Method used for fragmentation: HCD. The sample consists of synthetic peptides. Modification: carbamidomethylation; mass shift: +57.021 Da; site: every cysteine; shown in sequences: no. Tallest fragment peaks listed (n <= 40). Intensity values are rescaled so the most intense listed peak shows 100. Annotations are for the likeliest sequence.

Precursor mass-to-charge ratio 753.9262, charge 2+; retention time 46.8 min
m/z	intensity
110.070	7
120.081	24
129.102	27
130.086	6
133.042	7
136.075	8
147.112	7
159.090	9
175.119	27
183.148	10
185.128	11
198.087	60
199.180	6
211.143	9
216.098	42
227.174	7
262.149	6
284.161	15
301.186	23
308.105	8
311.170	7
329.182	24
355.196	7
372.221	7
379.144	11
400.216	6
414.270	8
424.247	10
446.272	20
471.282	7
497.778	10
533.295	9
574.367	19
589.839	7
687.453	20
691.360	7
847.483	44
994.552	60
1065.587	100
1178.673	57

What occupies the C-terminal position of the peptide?
Arginine [R].

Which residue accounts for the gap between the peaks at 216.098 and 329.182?
The match is leucine or isoleucine (L/I): gap 113.084, residue mass 113.084.

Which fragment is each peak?
175.119 is y1; 262.149 is y2; 446.272 is y4; 574.367 is y5; 687.453 is y6; 847.483 is y7; 424.247 is y7^2+; 994.552 is y8; 497.778 is y8^2+; 1065.587 is y9; 533.295 is y9^2+; 1178.673 is y10; 589.839 is y10^2+; 216.098 is b3; 329.182 is b4; 198.087 is b3-H2O; 311.170 is b4-H2O; 301.186 is a4; 185.128 is int(AL); 199.180 is int(LL-CO); 227.174 is int(LL); 308.105 is int(FC); 379.144 is int(AFC); 120.081 is Imm-F; 133.042 is Imm-C(cam)

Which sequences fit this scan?
GSALLAFCLKALSR [0.99]

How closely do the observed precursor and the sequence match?
From the calculated m/z, 753.9267, an error of -0.6 ppm follows.

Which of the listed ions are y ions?
y1, y2, y4, y5, y6, y7, y8, y9 and y10.

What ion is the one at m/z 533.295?
m/z 533.295 represents y9^2+, namely the last 9 residues (AFCLKALSR), charge 2+.